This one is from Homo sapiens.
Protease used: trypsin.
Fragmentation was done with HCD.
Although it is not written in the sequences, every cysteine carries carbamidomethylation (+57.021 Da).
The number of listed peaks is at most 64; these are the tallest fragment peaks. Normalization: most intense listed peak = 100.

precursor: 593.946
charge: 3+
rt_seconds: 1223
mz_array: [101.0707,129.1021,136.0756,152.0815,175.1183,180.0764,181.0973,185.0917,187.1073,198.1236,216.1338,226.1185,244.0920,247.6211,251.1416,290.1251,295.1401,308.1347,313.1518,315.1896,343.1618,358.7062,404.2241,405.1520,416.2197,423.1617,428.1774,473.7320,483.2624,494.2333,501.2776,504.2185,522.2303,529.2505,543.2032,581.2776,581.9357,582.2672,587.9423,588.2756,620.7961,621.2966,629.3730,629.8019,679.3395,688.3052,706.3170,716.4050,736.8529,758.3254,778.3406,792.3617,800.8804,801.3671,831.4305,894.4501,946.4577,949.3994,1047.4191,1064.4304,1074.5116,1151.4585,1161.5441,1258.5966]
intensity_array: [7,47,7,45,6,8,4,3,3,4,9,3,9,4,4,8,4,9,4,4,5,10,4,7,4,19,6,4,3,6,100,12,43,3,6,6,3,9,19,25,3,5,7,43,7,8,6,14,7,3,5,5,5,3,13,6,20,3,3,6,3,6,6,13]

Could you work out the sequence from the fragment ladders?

In neutral form, the 3+ precursor at m/z 593.946 has a mass of 1778.816 Da.

The y-ion series, read from the C-terminus, with a start of 19.018 (water plus a proton):
y1 175.1183: +156.1005 = R
y3 404.2241: +229.1058 = a gap that fits Q + T (order open)
y4 501.2776: +97.0535 = P
y5 629.3730: +128.0954 = K
y6 716.4050: +87.0320 = S
y7 831.4305: +115.0255 = D
y8 946.4577: +115.0272 = D
y9 1074.5116: +128.0539 = Q
y10 1161.5441: +87.0325 = S
y11 1258.5966: +97.0525 = P
How far from the last y ion to MH+? 521.23 = a gap, not read here

The b ions, taken from the N-terminus, build up from a proton (1.007):
b1 180.0764: +179.0691 = H with the terminal +42.01
b2 308.1347: +128.0583 = Q
b3 423.1617: +115.0270 = D
b4 522.2303: +99.0686 = V
b6 706.3170: +184.0867 = a gap that fits P + S (order open)
b8 949.3994: +243.0824 = a gap that fits D + Q, or E + N, or G + W (order open)
b9 1064.4304: +115.0310 = D
b10 1151.4585: +87.0281 = S

Partial sequence: (+42.01)-HQDVPSQDDSKP[229.1058]R.

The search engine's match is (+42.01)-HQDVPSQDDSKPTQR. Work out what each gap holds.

Gap 229.1058 -> TQ (229.106)
Total: 1778.818 Da calculated, 1778.816 Da from the precursor.

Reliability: confident
Labelled peaks:
ion	m/z
immonium Q	101.0707
a1	152.0815
y1	175.1183
b1	180.0764
int(PS)	185.0917
int(SK-H2O)	198.1236
int(SK)	216.1338
int(QD)	244.0920
y4²⁺	251.1416
b2-H2O	290.1251
int(PSQ-H2O)	295.1401
b2	308.1347
int(PSQ)	313.1518
y5²⁺	315.1896
int(QDV)	343.1618
y6²⁺	358.7062
y3	404.2241
b3-H2O	405.1520
y7²⁺	416.2197
b3	423.1617
int(PSQD)	428.1774
y8²⁺	473.7320
y4-H2O	483.2624
a4	494.2333
y4	501.2776
b4-H2O	504.2185
b4	522.2303
y9-NH3²⁺	529.2505
int(PSQDD)	543.2032
y10²⁺	581.2776
precursor-H2O³⁺	587.9423
precursor-NH3³⁺	588.2756
y11-H2O²⁺	620.7961
y11-NH3²⁺	621.2966
y5	629.3730
y11²⁺	629.8019
y12²⁺	679.3395
b6-H2O	688.3052
b6	706.3170
y6	716.4050
y13²⁺	736.8529
y14-NH3²⁺	792.3617
y14²⁺	800.8804
y7	831.4305
y8	946.4577
b8	949.3994
b9	1064.4304
y9	1074.5116
b10	1151.4585
y10	1161.5441
y11	1258.5966